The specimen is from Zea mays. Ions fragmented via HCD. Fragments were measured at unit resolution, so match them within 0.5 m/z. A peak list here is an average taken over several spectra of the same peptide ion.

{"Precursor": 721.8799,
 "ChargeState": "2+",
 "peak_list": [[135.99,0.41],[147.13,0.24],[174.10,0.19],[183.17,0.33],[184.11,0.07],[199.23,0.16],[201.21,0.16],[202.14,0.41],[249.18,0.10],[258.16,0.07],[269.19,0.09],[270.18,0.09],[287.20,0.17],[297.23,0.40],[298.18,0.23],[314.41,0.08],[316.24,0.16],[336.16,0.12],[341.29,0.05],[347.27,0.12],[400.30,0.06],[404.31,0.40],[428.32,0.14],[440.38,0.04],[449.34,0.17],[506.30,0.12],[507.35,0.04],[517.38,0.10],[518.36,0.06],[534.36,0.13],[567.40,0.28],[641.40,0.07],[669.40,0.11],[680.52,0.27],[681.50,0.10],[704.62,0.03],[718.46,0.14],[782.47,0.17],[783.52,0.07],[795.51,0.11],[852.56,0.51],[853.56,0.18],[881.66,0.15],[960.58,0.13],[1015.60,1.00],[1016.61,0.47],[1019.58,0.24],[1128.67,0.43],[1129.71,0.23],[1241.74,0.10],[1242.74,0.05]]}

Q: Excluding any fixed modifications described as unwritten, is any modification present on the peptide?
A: No reportable modification.

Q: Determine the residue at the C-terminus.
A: K = lysine.

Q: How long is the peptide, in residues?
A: It contains 13 residues.

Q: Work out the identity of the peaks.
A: 147.13: y1 +K; 347.27: y3 +IS; 404.31: y4 +G; 567.40: y5 +Y; 680.52: y6 +L; 795.51: y7 +D; 852.56: y8 +G; 1015.60: y9 +Y; 1128.67: y10 +I; 1241.74: y11 +L; 202.14: b2 +NS; 428.32: b4 +LI; 297.23: b3-H2O; 174.10: a2; 287.20: a3; 400.30: a4; 135.99: immonium Y; 681.50: y6 isotope; 853.56: y8 isotope; 1016.61: y9 isotope; 1129.71: y10 isotope; 1242.74: y11 isotope

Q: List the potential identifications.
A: NSLIYGDLYGISK, near certain, 99%

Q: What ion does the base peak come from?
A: You are looking at y9 at m/z 1015.60, which corresponds to the last 9 residues (YGDLYGISK), charge 1+.